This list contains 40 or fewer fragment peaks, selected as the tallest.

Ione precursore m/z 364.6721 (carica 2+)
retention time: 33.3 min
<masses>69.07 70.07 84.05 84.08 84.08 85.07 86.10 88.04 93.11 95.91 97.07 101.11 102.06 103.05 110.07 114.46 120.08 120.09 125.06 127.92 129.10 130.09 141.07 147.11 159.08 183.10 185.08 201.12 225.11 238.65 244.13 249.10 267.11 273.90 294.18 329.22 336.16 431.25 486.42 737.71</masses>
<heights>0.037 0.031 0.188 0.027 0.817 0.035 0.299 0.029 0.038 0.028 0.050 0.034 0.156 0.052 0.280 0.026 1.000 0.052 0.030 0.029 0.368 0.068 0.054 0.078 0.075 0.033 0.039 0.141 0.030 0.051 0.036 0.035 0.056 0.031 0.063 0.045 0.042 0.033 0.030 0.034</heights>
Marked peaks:
- y1 +K, 147.11
- y1-H2O, 129.10
- y1-NH3, 130.09
- y3-NH3, 244.13
- Q-NH3 immonium, 84.05
- K-NH3 immonium, 84.08
- D immonium, 88.04
- K immonium, 101.11
- H immonium, 110.07
Matches: {"SDQHGGK": 0.60, "other": 0.40}
Observed mass: 727.330 Da

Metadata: Sample organism: Bos taurus. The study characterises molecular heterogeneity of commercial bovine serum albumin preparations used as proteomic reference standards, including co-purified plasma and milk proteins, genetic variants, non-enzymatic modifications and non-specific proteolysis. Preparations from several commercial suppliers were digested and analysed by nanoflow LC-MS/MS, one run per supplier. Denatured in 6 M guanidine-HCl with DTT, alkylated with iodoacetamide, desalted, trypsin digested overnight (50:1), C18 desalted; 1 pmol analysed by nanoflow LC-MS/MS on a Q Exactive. Sample conditions: material: commercial serum albumin preparation; commercial source: Merck-Sigma; extract: reduced, carbamidomethylated, trypsin digest. The peptides result from digestion with trypsin. Instrument: Q Exactive, HCD.